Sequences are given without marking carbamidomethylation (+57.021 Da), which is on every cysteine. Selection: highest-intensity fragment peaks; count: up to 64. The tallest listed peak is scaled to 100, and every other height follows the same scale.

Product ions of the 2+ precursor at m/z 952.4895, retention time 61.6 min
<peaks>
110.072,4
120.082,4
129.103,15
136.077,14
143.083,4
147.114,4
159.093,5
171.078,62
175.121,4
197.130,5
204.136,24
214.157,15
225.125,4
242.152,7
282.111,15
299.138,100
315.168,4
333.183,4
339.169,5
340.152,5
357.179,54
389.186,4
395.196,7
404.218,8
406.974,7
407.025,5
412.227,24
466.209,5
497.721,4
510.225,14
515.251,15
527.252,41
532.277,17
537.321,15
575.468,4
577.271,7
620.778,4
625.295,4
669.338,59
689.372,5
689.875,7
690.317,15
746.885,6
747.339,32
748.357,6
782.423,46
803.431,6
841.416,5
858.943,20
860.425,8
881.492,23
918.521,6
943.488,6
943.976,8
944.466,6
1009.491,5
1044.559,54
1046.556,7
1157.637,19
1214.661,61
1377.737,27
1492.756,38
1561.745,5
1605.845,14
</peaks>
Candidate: [Acetyl]-QQLDYGIYVIHQAEGK (prob. 0.99)
Molecular formula: C86H130N22O27
Calculated mass: 1902.9476 Da
Intensity explained: 88%
Protein: Beta-1,4-galactosyltransferase 4 (B4GALT4, O60513)
Position in protein: 151-166
Taxon: Homo sapiens
Measured neutral mass: 1902.964 Da
Assignments: y1 (147.114); y2 (204.136); y3 (333.183); y4 (404.218); y5 (532.277); y6 (669.338); y7 (782.423); y8 (881.492); y9 (1044.559); y10 (1157.637); y11 (1214.661); y12 (1377.737); y12^2+ (689.372); y13 (1492.756); y13^2+ (746.885); y14 (1605.845); y14^2+ (803.431); b1 (171.078); b2 (299.138); b3 (412.227); b4 (527.252); b5 (690.317); b6 (747.339); b7 (860.425); y1-H2O (129.103); y3-H2O (315.168); y5-NH3 (515.251); y15-NH3^2+ (858.943); b2-NH3 (282.111); b3-NH3 (395.196); b4-NH3 (510.225); a1 (143.083); prec-H2O^2+ (943.488); prec-NH3^2+ (943.976); internal QL-CO (214.157); internal QL (242.152); internal QLD (357.179); internal HQAE (466.209); imm H (110.072); imm Y (136.077); y12^2+ iso1 (689.875)

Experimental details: The sample was taken from Homo sapiens. Proteolysis was carried out with trypsin. The method of fragmentation was HCD.